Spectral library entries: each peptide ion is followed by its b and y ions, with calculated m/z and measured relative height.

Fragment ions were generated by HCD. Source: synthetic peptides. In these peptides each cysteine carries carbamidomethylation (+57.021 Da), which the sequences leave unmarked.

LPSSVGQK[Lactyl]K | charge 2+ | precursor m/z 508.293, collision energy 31
[147.113] 8 y1
[211.144] 13 b2
[298.176] 6 b3
[316.192] 2 y5 2+
[347.229] 8 y2
[385.208] 3 b4
[403.224] 3 y7 2+
[451.751] 100 y8 2+
[475.287] 2 y3
[532.309] 20 y4
[541.298] 1 b6
[631.377] 9 y5
[669.357] 1 b7
[718.409] 25 y6
[805.441] 45 y7
[902.494] 17 y8

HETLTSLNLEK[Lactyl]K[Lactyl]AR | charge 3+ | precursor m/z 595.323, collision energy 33
[175.119] 25 y1
[246.156] 24 y2
[267.109] 21 b2
[323.698] 8 y4 2+
[368.156] 11 b3
[388.219] 2 y5 2+
[391.706] 2 b7 2+
[444.761] 4 y6 2+
[446.272] 45 y3
[481.241] 13 b4
[501.783] 2 y7 2+
[505.269] 7 b9 2+
[582.288] 14 b5
[646.388] 91 y4
[669.320] 36 b6
[775.431] 100 y5
[782.404] 18 b7
[805.425] 4 b13 2+
[888.515] 41 y6
[896.447] 35 b8
[1002.558] 42 y7
[1009.531] 6 b9
[1138.574] 9 b10
[1202.674] 1 y9
[1338.690] 3 b11

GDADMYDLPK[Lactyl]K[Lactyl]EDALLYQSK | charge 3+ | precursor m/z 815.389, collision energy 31
[147.113] 44 y1
[173.056] 20 b2
[234.145] 31 y2
[244.093] 33 b3
[263.137] 6 y4 2+
[359.120] 42 b4
[362.203] 24 y3
[376.221] 3 y6 2+
[490.160] 26 b5
[525.267] 100 y4
[589.755] 2 b10 2+
[638.351] 40 y5
[653.224] 5 b6
[751.435] 24 y6
[754.335] 1 b12 2+
[768.250] 11 b7
[782.417] 91 y12 2+
[822.472] 24 y7
[838.959] 13 y13 2+
[847.367] 1 b14 2+
[881.335] 21 b8
[937.499] 40 y8
[1043.524] 3 y16 2+
[1066.542] 43 y9
[1136.556] 6 y18 2+
[1266.658] 15 y10
[1507.662] 2 b12
[1563.826] 2 y12

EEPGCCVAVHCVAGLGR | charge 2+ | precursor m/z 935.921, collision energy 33
[175.119] 27 y1
[232.140] 16 y2
[402.246] 12 y4
[473.283] 22 y5
[572.352] 9 y6
[729.842] 9 y13 2+
[732.382] 47 y7
[806.879] 100 y15 2+
[869.441] 85 y8
[968.509] 50 y9
[1039.547] 73 y10
[1138.615] 22 y11
[1298.646] 17 y12
[1515.698] 12 y14
[1612.750] 9 y15

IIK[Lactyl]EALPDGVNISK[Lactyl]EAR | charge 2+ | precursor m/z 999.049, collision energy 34
[175.119] 3 y1
[227.175] 2 b2
[246.156] 4 y2
[375.199] 1 y3
[427.292] 11 b3
[556.334] 6 b4
[575.315] 1 y4
[627.371] 10 b5
[629.325] 2 y11 2+
[662.347] 4 y5
[685.867] 1 y12 2+
[740.455] 2 b6
[775.431] 1 y6
[889.474] 6 y7
[988.542] 1 y8
[1045.564] 24 y9
[1160.591] 4 y10
[1257.643] 100 y11
[1335.752] 1 b12
[1370.727] 12 y12
[1441.765] 12 y13
[1570.807] 9 y14
[1770.923] 2 y15

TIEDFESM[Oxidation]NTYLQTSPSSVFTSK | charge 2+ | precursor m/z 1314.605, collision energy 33
[215.139] 19 b2
[335.193] 34 y3
[482.261] 61 y4
[668.361] 31 y6
[852.446] 100 y8
[939.478] 78 y9
[1040.526] 68 y10
[1168.584] 29 y11

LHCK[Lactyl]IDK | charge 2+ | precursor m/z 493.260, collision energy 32
[147.113] 45 y1
[251.150] 100 b2
[262.140] 28 y2
[362.694] 3 b5 2+
[375.224] 8 y3
[575.340] 13 y4
[611.297] 1 b4
[839.408] 1 b6

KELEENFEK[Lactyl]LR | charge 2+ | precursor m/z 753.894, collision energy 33
[175.119] 100 y1
[258.145] 12 b2
[288.203] 20 y2
[371.229] 26 b3
[500.271] 15 b4
[629.314] 20 b5
[878.473] 21 y6
[1019.468] 15 b8
[1136.558] 15 y8
[1378.685] 11 y10

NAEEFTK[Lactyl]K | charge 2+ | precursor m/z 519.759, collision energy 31
[147.113] 97 y1
[186.087] 100 b2
[298.176] 4 y4 2+
[315.130] 26 b3
[347.229] 46 y2
[444.173] 7 b4
[448.277] 65 y3
[462.737] 3 y7 2+
[591.241] 1 b5
[595.345] 59 y4
[724.388] 91 y5
[853.430] 79 y6
[924.467] 15 y7

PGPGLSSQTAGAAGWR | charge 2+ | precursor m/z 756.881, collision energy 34
[155.081] 29 b2
[175.119] 12 y1
[252.134] 2 b3
[309.156] 20 b4
[361.198] 3 y2
[418.220] 7 y3
[422.240] 16 b5
[489.257] 8 y4
[509.272] 3 b6
[560.294] 4 y5
[617.315] 19 y6
[679.844] 43 y14 2+
[688.353] 22 y7
[708.355] 13 y15 2+
[724.362] 3 b8
[789.400] 32 y8
[896.447] 2 b10
[917.459] 20 y9
[1004.491] 44 y10
[1024.506] 2 b12
[1091.523] 100 y11
[1095.543] 1 b13
[1204.607] 18 y12
[1261.628] 23 y13
[1358.681] 9 y14
[1415.703] 11 y15

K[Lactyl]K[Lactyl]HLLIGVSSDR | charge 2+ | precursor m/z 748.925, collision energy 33
[175.119] 63 y1
[377.178] 4 y3
[401.239] 27 b2
[464.210] 19 y4
[538.298] 57 b3
[548.809] 43 y10 2+
[563.278] 7 y5
[620.300] 77 y6
[648.867] 13 y11 2+
[651.382] 29 b4
[733.384] 63 y7
[764.466] 31 b5
[846.468] 100 y8
[877.551] 17 b6
[934.572] 4 b7
[959.552] 78 y9
[1033.641] 5 b8
[1096.611] 95 y10
[1296.727] 8 y11
[1322.731] 4 b11

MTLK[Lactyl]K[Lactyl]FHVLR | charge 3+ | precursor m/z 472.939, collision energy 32
[175.119] 74 y1
[233.095] 43 b2
[262.669] 6 y4 2+
[288.203] 66 y2
[336.203] 7 y5 2+
[387.271] 35 y3
[436.261] 20 y6 2+
[515.773] 1 b7 2+
[524.330] 49 y4
[536.319] 83 y7 2+
[592.861] 100 y8 2+
[643.385] 33 y9 2+
[671.399] 62 y5
[871.515] 61 y6
[1071.631] 44 y7

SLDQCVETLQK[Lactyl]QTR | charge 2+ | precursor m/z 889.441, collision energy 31
[175.119] 100 y1
[201.123] 77 b2
[316.150] 64 b3
[404.225] 30 y3
[444.209] 16 b4
[604.341] 60 y4
[687.832] 26 b11 2+
[732.400] 53 y5
[789.383] 3 y12 2+
[845.484] 26 y6
[946.532] 43 y7
[1075.574] 96 y8
[1174.643] 31 y9
[1334.673] 20 y10

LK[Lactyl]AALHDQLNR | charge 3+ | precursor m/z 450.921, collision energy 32
[145.085] 1 y2 2+
[175.119] 45 y1
[285.186] 1 b5 2+
[289.162] 9 y2
[314.207] 18 b2
[323.169] 4 y5 2+
[353.716] 7 b6 2+
[391.699] 53 y6 2+
[402.246] 20 y3
[411.229] 9 b7 2+
[448.241] 36 y7 2+
[483.759] 19 y8 2+
[519.278] 100 y9 2+
[530.305] 21 y4
[569.366] 4 b5
[588.822] 2 b10 2+
[619.336] 43 y10 2+
[645.331] 71 y5
[782.390] 27 y6
[821.452] 1 b7
[895.474] 8 y7
[966.512] 14 y8
[1037.549] 3 y9